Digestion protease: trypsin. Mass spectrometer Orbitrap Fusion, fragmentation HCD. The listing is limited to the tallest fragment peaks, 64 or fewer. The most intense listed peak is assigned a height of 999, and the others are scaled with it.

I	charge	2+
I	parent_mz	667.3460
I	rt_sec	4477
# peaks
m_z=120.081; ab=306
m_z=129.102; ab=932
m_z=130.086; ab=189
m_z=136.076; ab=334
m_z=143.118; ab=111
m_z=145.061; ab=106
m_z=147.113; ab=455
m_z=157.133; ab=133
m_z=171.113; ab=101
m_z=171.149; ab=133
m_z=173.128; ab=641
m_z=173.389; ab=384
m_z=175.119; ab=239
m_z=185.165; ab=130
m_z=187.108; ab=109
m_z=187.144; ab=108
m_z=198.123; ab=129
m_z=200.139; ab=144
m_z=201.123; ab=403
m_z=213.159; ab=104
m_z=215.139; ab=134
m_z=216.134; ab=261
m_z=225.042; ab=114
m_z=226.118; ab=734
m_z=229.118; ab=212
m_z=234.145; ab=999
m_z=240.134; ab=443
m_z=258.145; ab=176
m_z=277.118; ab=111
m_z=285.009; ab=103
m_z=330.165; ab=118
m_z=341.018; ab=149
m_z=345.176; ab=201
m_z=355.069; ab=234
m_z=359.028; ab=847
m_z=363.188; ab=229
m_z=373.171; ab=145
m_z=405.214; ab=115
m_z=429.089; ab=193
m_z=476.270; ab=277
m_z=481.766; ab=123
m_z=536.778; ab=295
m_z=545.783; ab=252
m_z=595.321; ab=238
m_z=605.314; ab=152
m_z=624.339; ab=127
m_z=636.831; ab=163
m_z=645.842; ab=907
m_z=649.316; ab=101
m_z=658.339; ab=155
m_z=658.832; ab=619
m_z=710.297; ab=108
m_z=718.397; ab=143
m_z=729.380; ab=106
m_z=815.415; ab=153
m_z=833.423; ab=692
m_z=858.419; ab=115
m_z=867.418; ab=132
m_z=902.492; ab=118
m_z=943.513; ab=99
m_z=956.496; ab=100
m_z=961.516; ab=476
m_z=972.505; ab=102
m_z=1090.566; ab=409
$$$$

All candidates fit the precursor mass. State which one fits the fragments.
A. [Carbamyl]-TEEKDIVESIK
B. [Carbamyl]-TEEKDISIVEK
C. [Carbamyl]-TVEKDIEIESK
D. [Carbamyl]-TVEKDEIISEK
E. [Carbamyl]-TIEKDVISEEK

Answer: C
How many b and y ions does each candidate match? 5 for A, 3 for B, 15 for C, 12 for D and 6 for E.

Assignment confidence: 90%
Labelled peaks:
y2 234.145
y1-H2O 129.102
b2-H2O 226.118
y7 833.423
precursor-NH3++ 658.832
y8 961.516
y1 147.113
internal EK-H2O 240.134
y9 1090.566
internal VE-CO 201.123
y9-H2O++ 536.778
y4 476.270
a2 216.134
y9++ 545.783
y10++ 595.321
y3 363.188
internal VE 229.118
a3 345.176
y1-NH3 130.086
internal EK 258.145
precursor-H2O++ 658.339
y7-H2O 815.415
y5 605.314
b3 373.171
y6 718.397
internal IES 330.165
b7 858.419
b1 145.061
b6 729.380
y8-H2O 943.513